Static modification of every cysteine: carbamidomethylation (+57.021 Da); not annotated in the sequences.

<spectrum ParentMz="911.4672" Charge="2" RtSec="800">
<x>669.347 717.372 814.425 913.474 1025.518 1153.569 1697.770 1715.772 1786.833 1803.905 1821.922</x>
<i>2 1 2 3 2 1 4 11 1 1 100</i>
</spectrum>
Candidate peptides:
  APTASQIQNPPPPTSSTK (60%)
  other (40%)
Fragment ions: [(717.372, "y7"), (814.425, "y8"), (1025.518, "y10"), (1153.569, "y11"), (669.347, "b7"), (1821.922, "precursor")]

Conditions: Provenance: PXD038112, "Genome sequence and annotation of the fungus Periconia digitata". Taxon: Periconia digitata. The sample: strain: Y3 (CNCM I-4278); material: mycelium. Digestion protease: trypsin. Instrument: timsTOF Pro.